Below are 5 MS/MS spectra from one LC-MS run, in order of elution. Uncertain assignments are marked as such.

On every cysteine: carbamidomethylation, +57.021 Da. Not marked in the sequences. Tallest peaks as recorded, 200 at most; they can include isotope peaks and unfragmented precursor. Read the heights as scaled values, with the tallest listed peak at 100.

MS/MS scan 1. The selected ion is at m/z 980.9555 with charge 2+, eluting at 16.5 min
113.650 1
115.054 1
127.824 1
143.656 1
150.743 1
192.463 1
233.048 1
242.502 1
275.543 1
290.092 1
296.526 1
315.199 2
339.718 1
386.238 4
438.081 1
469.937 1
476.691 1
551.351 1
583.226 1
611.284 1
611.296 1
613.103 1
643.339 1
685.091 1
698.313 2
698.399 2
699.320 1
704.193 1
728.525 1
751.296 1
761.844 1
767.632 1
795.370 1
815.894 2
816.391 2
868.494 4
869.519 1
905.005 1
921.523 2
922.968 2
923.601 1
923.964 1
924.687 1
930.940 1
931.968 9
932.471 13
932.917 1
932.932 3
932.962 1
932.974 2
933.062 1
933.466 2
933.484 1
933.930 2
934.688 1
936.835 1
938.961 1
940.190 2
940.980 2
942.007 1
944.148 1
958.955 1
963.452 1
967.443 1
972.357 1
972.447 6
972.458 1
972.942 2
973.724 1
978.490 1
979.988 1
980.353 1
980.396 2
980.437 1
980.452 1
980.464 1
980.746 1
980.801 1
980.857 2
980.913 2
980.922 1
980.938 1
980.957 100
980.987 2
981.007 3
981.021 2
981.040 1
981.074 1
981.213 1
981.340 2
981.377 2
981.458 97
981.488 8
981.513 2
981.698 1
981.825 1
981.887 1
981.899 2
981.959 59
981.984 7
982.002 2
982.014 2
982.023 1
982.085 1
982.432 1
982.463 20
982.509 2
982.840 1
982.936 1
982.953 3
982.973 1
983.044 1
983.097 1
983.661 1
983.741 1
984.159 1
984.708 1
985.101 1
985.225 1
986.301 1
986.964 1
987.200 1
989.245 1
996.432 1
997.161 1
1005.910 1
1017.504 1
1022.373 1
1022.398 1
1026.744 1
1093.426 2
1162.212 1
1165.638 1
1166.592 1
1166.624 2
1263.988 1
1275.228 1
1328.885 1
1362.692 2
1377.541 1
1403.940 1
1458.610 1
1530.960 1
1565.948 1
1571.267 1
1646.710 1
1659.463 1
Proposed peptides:
1) NTDVAQS(ph)PEAPKQEAPAK (confidence 98%)
Matched intensity: 34% | Protein: Ribosome-binding protein 1 (RRBP1, Q9P2E9)
Fragment ions: 315.199 is y3 | 386.238 is y4 | 611.284 is b6-18 | 643.339 is y6 | 698.313 is b7-98 | 699.320 is b7-98 13C | 795.370 is b8-98 | 815.894 is y15^2+ | 816.391 is y15^2+ 13C | 868.494 is y8 | 921.523 is y9-18 | 931.968 is precursor-98^2+ | 932.471 is precursor-98^2+ 13C | 972.447 is precursor-17^2+ | 972.942 is precursor-17^2+ 13C | 980.957 is precursor^2+ | 1022.373 is b9 | 1093.426 is b10 | 1165.638 is y11 | 1362.692 is y13-98 | 1646.710 is b15

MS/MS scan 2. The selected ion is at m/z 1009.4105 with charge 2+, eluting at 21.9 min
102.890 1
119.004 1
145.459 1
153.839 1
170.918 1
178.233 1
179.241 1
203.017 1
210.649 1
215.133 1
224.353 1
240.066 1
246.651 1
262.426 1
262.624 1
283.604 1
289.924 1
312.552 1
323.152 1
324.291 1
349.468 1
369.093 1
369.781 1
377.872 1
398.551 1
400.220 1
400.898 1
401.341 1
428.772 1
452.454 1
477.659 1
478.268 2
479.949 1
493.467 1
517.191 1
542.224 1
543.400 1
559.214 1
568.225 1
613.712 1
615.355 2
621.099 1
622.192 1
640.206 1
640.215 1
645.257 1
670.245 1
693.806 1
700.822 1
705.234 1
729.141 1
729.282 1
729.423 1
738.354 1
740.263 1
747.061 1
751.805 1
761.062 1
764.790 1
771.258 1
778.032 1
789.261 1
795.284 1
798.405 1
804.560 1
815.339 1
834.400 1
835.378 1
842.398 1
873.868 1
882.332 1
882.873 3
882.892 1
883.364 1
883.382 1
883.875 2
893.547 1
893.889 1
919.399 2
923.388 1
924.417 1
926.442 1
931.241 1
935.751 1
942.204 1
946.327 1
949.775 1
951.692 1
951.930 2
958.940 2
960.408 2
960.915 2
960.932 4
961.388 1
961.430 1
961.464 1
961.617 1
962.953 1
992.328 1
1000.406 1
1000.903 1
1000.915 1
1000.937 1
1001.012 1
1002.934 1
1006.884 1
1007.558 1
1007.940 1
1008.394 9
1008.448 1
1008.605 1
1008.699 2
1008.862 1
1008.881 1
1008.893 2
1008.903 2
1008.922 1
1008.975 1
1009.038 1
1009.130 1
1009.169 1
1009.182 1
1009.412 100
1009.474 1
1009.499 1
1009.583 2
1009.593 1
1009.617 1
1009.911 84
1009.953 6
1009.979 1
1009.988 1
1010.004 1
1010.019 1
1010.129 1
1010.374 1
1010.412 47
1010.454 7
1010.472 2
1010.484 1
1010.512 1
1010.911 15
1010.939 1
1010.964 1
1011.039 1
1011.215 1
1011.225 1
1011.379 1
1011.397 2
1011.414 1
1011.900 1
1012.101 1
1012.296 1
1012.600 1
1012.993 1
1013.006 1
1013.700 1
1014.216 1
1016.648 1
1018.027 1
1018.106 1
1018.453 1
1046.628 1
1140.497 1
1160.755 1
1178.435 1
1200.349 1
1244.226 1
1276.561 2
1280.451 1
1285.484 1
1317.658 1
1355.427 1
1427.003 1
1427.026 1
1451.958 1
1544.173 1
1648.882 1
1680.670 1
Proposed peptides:
1) DGGRSS(ph)PGGQDEGGFMAQGK (confidence 45%)
2) DGGRS(ph)SPGGQDEGGFMAQGK (confidence 10%)
Positional isomers that this scan does not fully resolve.
Fragment ions (best match): 542.224 is b6-98 | 622.192 is b6-18 | 640.206 is b6 | 738.354 is y7 | 764.790 is y15-17^2+ | 923.388 is y18^2+ | 924.417 is y9 | 960.408 is precursor-98^2+ | 960.915 is precursor-98^2+ 13C | 1000.406 is precursor-18^2+ | 1000.903 is precursor-18^2+ 13C | 1000.915 is precursor-18^2+ 13C | 1280.451 is b13

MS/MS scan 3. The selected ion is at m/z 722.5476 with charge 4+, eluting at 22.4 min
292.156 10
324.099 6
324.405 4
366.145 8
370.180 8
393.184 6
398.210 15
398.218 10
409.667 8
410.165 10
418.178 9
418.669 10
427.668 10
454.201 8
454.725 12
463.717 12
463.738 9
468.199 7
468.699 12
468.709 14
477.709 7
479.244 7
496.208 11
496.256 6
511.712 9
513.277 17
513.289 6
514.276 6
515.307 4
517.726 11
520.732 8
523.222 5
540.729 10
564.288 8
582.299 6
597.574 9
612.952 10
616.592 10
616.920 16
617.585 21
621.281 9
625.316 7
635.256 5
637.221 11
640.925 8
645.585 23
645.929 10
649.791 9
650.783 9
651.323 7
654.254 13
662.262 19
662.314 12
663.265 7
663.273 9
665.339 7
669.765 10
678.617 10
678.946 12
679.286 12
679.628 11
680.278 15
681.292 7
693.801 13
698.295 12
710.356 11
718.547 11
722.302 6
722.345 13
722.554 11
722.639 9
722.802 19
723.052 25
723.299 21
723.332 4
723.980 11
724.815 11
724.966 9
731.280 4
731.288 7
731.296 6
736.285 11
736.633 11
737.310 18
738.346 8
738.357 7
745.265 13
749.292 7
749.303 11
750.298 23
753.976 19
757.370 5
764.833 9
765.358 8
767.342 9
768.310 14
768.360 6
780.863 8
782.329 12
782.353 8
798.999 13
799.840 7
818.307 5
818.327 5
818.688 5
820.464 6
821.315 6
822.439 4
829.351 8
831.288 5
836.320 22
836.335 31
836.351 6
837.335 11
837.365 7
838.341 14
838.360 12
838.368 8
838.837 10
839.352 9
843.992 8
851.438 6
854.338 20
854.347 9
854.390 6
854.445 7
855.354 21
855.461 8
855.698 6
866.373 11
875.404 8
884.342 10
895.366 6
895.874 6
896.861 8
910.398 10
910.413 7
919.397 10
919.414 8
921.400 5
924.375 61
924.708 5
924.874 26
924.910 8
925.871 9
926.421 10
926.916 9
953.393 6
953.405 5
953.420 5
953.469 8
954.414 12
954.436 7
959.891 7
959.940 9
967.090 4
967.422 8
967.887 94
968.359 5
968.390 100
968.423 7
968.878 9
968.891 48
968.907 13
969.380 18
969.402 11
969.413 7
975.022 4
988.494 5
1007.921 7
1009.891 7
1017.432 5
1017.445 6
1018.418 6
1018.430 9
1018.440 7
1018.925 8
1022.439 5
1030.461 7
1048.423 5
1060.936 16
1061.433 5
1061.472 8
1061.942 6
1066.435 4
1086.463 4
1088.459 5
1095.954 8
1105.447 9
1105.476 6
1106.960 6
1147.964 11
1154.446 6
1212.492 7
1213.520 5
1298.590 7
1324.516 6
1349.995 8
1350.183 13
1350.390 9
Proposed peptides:
1) RATS(ph)PSSSVSGDFDDGHHSVST(ph)PGPSR (confidence 50%)
2) RATS(ph)PSSSVSGDFDDGHHSVS(ph)TPGPSR (confidence 20%)
3) RATS(ph)PSSSVSGDFDDGHHS(ph)VSTPGPSR (confidence 15%)
4) RAT(ph)SPSSSVSGDFDDGHHSVST(ph)PGPSR (confidence 5%)
Positional isomers that this scan does not fully resolve.
Protein: Protein polybromo-1 (PBRM1, Q86U86)
Fragment ions (best match): 398.218 is b4-98 | 418.669 is b8-18^2+ | 427.668 is b8^2+ | 468.199 is b9-18^2+ | 468.699 is b9-17^2+ | 496.256 is y5-17 | 511.712 is b10-18^2+ | 513.277 is y5 | 514.276 is y5 13C | 520.732 is b10^2+ | 540.729 is b11-17^2+ | 582.299 is b6-98 | 597.574 is y16^3+ | 616.592 is y17^3+ | 621.281 is y11^2+ | 640.925 is b18^3+ | 645.585 is y18^3+ | 649.791 is y12^2+ | 662.262 is b6-18 | 663.265 is b6-18 13C | 678.617 is y19^3+ | 678.946 is y19^3+ 13C | 679.286 is y19^3+ 13C2 | 680.278 is b6 | 698.295 is y13-18^2+ | 736.633 is y21^3+ | 749.303 is b7-18 | 829.351 is y15-18^2+ | 836.335 is b8-18 | 837.335 is b8-18 13C | 838.341 is y15^2+ | 838.837 is y15^2+ 13C | 854.338 is b8 | 924.375 is y17^2+ | 924.874 is y17^2+ 13C | 953.405 is b9 | 967.887 is y18^2+ | 968.390 is y18^2+ 13C | 968.891 is y18^2+ 13C2 | 1017.432 is y19^2+ | 1022.439 is b10-18 | 1060.936 is y20^2+ | 1061.433 is y20^2+ 13C | 1061.942 is y20^2+ 13C2 | 1086.463 is y10-18 | 1088.459 is b21-18^2+ | 1095.954 is y21-17^2+ | 1147.964 is y22^2+ | 1212.492 is b12

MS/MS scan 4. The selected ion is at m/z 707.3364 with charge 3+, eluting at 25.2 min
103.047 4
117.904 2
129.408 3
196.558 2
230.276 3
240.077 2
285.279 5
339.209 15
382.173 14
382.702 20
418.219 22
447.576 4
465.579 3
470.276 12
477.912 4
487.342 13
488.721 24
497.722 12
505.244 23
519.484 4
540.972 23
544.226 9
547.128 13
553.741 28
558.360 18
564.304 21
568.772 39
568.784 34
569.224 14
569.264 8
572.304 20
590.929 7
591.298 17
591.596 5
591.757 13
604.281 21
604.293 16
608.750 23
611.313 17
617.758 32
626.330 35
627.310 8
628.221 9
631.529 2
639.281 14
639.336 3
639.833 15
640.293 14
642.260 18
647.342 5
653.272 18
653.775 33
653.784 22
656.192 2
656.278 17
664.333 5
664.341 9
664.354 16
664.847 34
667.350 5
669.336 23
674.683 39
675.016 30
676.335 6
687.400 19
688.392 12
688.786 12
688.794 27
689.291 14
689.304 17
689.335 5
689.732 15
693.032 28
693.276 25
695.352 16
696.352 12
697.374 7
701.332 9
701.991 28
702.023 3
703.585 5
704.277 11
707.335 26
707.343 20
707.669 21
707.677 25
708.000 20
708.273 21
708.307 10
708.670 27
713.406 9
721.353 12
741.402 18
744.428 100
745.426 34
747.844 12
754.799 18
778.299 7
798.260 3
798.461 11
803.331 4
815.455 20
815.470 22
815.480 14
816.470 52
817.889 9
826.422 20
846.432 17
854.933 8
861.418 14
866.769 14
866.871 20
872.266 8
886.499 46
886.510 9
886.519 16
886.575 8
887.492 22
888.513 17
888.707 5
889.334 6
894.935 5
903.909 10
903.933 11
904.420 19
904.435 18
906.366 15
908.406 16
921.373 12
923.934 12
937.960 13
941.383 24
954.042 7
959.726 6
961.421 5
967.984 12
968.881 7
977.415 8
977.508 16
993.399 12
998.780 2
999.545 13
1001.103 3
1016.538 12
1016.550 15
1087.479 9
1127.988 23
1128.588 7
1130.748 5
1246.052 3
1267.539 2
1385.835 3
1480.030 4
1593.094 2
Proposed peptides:
1) AGGKPSQS(ph)PSQEAAGEAVLGAK (confidence 95%)
Matched intensity: 32% | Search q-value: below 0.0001 | Protein: Tyrosine-protein kinase ABL1 (ABL1, P00519)
Fragment ions: 544.226 is b11-18^2+ | 558.360 is y6 | 568.772 is b12-98^2+ | 572.304 is y12^2+ | 604.293 is b13-98^2+ | 608.750 is b12-18^2+ | 617.758 is b12^2+ | 626.330 is b7 | 653.272 is b13^2+ | 664.341 is y14^2+ | 674.683 is precursor-98^3+ | 675.016 is precursor-98^3+ 13C | 687.400 is y7 | 688.794 is b14^2+ | 689.291 is b14^2+ 13C | 695.352 is b8-98 | 696.352 is b8-98 13C | 701.332 is precursor-18^3+ | 707.335 is precursor^3+ | 707.669 is precursor^3+ 13C | 708.000 is precursor^3+ 13C2 | 744.428 is y8 | 745.426 is y8 13C | 747.844 is y15^2+ | 815.455 is y9 | 817.889 is b18-98^2+ | 854.933 is y18-98^2+ | 866.871 is b18^2+ | 886.499 is y10 | 903.909 is y18^2+ | 967.984 is y19^2+ | 977.415 is b10

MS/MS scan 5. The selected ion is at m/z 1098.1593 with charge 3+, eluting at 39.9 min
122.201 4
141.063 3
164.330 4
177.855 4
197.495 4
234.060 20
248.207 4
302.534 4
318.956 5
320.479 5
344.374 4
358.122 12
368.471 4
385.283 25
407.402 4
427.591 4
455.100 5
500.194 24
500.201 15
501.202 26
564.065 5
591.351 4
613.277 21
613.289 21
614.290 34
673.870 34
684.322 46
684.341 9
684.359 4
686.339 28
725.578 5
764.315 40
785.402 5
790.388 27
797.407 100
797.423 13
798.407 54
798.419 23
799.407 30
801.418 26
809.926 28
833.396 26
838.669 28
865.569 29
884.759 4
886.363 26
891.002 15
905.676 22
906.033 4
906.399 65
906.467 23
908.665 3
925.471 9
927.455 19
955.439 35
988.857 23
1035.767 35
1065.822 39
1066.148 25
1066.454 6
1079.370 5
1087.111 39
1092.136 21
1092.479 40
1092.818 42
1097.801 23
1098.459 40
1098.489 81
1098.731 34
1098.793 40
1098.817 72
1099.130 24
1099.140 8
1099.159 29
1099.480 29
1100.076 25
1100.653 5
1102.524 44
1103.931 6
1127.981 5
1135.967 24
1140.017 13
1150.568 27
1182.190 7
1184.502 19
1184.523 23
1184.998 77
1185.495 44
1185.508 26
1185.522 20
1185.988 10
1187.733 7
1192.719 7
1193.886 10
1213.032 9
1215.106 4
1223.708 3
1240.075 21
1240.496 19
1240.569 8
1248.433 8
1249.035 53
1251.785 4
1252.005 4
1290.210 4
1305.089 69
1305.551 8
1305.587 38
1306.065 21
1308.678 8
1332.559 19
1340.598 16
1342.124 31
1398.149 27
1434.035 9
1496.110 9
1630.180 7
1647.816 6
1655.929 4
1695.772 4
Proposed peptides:
1) (ac)-ADEAALALQPGGSPSAAGADREAAS(ph)S(ph)PAGEPLR (confidence 80%)
Fragment ions: 358.122 is b3 | 500.201 is b5 | 613.277 is b6 | 684.322 is b7 | 797.407 is b8 | 798.407 is b8 13C | 799.407 is b8 13C2 | 906.399 is y8 | 925.471 is b9 | 1092.136 is precursor-18^3+ | 1092.479 is precursor-18^3+ 13C | 1092.818 is precursor-18^3+ 13C2 | 1135.967 is y23^2+ | 1184.502 is y24^2+ | 1305.089 is y26^2+ | 1305.587 is y26^2+ 13C | 1340.598 is y27^2+

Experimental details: Source organism: Homo sapiens. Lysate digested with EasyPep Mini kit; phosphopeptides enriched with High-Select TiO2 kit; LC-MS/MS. Peptides were generated by digestion with trypsin.